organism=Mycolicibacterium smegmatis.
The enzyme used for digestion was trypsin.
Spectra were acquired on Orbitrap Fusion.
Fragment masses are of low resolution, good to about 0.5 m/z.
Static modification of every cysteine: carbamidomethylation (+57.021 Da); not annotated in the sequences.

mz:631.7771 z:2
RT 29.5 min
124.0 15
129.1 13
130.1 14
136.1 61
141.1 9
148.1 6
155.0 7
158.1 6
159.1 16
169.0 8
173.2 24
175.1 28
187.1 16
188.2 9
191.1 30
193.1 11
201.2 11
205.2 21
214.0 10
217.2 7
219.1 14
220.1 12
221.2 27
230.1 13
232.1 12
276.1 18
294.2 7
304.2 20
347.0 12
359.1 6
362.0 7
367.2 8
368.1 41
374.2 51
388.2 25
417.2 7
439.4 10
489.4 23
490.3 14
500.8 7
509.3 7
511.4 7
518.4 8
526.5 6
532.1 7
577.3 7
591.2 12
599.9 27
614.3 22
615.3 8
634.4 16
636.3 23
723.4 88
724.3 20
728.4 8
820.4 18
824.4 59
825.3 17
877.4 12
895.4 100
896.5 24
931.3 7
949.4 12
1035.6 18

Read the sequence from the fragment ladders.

Precursor: m/z 631.7771; charge: 2+; neutral mass: 1261.540 Da.

From a start of water plus a proton (19.018), the y ions read from the C-terminal end:
y1 175.1: +156.1 = R
y3 374.2: +199.1 = maybe A + K/Q; order not shown
y4 489.4: +115.2 = D
y5 636.3: +146.9 = F
y6 723.4: +87.1 = S
y7 824.4: +101.0 = T
y8 895.4: +71.0 = A
From the last y ion up to MH+: 367.1 = a gap, left open

The b ladder begins at 1.007 (a proton) and is read from the N-terminus:
b2 221.2: +220.2 = maybe G + Y; order not shown
b3 368.1: +146.9 = a gap consistent with F, or M(+15.99)

What the steps support is {220.2}{146.9}ATSFD{199.1}R; they leave the rest open.

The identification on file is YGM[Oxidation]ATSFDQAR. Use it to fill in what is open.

YG weighs 220.085, for the gap of 220.2.
M[Oxidation] weighs 147.035, for the gap of 146.9.
QA weighs 199.096, for the gap of 199.1.
Total: 1261.540 Da calculated, 1261.540 Da from the precursor.

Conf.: almost certain, 99%
Marked peaks: 158.1 [y1-17], 175.1 [y1], 193.1 [a2], 221.2 [b2], 368.1 [b3], 374.2 [y3], 439.4 [y8-18^2+ or b4], 489.4 [y4], 636.3 [y5], 723.4 [y6], 724.3 [y6 isotope], 824.4 [y7], 825.3 [y7 isotope], 877.4 [y8-18], 895.4 [y8], 896.5 [y8 isotope]